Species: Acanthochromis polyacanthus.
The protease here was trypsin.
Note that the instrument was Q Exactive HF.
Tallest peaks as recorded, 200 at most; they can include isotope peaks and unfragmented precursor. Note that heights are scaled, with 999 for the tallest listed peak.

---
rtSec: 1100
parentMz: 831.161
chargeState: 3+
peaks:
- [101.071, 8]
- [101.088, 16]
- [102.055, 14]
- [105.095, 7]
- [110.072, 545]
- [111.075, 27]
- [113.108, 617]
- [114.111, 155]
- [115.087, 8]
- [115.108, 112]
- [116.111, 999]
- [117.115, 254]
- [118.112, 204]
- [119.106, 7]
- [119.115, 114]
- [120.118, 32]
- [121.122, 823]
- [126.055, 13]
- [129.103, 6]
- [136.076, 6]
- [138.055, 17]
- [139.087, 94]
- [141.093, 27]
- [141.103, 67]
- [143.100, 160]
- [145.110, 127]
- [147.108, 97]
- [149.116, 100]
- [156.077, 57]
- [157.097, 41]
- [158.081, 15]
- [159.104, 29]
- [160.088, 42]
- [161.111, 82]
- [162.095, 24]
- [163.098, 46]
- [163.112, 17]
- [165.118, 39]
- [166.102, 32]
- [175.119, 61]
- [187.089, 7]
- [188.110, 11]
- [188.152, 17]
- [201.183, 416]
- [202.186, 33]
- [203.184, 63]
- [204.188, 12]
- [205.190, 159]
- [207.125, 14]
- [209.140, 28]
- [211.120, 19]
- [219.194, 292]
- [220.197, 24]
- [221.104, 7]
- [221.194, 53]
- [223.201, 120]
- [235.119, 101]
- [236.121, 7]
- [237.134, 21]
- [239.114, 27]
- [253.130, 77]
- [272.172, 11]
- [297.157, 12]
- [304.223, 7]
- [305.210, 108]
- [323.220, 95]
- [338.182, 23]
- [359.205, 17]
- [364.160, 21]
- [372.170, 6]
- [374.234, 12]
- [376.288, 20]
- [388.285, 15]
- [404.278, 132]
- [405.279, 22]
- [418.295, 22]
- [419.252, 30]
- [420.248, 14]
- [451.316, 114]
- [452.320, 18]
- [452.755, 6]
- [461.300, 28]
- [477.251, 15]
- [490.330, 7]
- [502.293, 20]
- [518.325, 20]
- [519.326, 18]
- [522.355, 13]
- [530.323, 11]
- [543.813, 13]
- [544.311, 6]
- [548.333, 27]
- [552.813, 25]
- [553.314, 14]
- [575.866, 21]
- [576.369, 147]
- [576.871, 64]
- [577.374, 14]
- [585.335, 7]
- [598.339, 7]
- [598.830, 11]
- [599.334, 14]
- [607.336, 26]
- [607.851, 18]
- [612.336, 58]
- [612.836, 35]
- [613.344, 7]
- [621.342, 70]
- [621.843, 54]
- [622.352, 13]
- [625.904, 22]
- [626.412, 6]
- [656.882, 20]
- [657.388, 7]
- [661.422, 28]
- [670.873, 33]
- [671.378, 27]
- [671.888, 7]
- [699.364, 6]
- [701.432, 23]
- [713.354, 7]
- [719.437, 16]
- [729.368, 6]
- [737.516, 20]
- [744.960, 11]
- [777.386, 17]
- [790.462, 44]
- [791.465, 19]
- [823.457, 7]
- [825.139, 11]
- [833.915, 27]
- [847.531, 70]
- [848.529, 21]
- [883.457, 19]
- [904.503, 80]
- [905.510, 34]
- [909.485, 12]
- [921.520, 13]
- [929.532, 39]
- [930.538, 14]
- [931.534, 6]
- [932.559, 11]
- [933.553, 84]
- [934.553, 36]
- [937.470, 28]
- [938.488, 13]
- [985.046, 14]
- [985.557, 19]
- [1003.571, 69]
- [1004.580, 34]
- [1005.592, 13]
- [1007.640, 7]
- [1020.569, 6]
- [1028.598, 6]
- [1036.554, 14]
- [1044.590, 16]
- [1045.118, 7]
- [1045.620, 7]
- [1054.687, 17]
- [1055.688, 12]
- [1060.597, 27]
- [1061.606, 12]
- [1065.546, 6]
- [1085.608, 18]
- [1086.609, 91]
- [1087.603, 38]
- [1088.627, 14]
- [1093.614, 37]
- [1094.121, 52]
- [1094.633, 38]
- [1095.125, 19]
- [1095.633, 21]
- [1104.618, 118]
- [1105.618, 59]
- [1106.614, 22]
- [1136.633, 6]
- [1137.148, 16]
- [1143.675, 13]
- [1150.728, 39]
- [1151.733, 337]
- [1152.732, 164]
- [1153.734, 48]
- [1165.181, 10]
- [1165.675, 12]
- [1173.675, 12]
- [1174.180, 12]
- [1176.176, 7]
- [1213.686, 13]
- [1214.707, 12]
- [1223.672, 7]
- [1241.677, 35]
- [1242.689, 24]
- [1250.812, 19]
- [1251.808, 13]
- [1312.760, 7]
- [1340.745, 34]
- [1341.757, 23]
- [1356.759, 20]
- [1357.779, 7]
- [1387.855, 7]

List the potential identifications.
(itraq8)-VGSLENVTHVPGGGK(itraq8)K(itraq8) (0.99)

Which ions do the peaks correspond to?
y1 = 451.32 | y5 = 1054.69 | y6 = 1151.73 | y6^2 = 576.37 | y7 = 1250.81 | y7^2 = 625.90 | y8 = 1387.86 | y9^2 = 744.96 | b1 = 404.28 | b2 = 461.30 | b3 = 548.33 | b4 = 661.42 | b5 = 790.46 | b6 = 904.50 | b7 = 1003.57 | b8 = 1104.62 | b9 = 1241.68 | b9^2 = 621.34 | b10 = 1340.75 | b10^2 = 670.87 | b3-H2O = 530.32 | b7-H2O = 985.56 | b8-H2O = 1086.61 | b9-H2O = 1223.67 | b9-H2O^2 = 612.34 | a1 = 376.29 | a9 = 1213.69 | int VTH = 338.18 | imm(E) = 102.06 | imm(H) = 110.07 | intact tag = 305.21 | reporter = 113.11 | reporter = 114.11 | reporter = 115.11 | reporter = 116.11 | reporter = 117.12 | reporter = 118.11 | reporter = 119.11 | reporter = 119.12 | reporter = 120.12 | reporter = 121.12 | imm(H)+i = 111.08 | b1+i = 405.28 | y1+i = 452.32 | y6^2+i = 576.87 | y6^2+2i = 577.37 | b9-H2O^2+i = 612.84 | b9^2+i = 621.84 | y7^2+i = 626.41 | b10^2+i = 671.38 | b5+i = 791.47 | b6+i = 905.51 | b7+i = 1004.58 | b7+2i = 1005.59 | y5+i = 1055.69 | b8-H2O+i = 1087.60 | b8+i = 1105.62 | b8+2i = 1106.61 | y6+i = 1152.73 | y6+2i = 1153.73 | b9+i = 1242.69 | y7+i = 1251.81 | b10+i = 1341.76

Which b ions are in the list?
b1, b2, b3, b4, b5, b6, b7, b8, b9 and b10.

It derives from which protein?
Microtubule-associated protein (A0A3Q1GRS1), residues 569 to 584; it is shared, with other genes numbering 2.

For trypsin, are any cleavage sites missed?
1 left uncut: after K15.